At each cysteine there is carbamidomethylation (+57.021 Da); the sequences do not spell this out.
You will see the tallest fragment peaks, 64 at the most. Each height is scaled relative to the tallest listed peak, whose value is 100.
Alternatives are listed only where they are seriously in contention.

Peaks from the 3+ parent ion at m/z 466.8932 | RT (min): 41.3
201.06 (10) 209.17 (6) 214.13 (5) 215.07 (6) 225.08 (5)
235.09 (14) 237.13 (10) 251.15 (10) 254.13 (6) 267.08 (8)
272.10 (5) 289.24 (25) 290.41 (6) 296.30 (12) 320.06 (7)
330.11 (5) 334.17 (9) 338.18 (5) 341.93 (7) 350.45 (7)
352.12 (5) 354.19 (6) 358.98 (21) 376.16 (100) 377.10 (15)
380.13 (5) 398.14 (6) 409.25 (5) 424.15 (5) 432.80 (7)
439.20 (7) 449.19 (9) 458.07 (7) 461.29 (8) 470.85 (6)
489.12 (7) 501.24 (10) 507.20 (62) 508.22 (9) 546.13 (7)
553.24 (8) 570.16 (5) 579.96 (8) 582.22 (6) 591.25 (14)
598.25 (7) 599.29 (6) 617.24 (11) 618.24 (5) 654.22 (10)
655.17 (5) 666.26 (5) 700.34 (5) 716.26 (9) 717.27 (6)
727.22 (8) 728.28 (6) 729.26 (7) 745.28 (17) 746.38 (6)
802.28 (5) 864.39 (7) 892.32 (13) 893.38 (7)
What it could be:
1. YPHVTFFMSGGR: 0.99
Modifications: none
Elemental formula: C65H91N17O16S
Intensity explained: 46%
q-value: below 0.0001
Neutral mass: 1397.658 Da
Residues whose order the peaks leave open: Y1-H3, V4-T5, G10-R12
Ion assignments: 376.16 is y4 | 507.20 is y5 | 289.24 is y3 | 745.28 is b6 | 377.10 is y4 iso1 | 892.32 is b7 | 501.24 is y9^2 | 654.22 is y6 | 508.22 is y5 iso1 | 893.38 is b7 iso1 | 598.25 is b5 | 215.07 is y2-17 | 746.38 is b6 iso1 | 398.14 is b3 | 272.10 is y3-17 | 655.17 is y6 iso1

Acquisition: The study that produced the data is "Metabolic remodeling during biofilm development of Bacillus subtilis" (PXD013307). The biological material was derived from Bacillus subtilis subsp. subtilis NCIB 3610 = ATCC 6051 = DSM 10. Conditions of this sample: strain: NCIB 3610; material: pellicle biofilm cells; time: 28 h. Digestion was done with trypsin. Fragmentation mode: HCD. The fragment scans are low resolution (about ±0.5 m/z).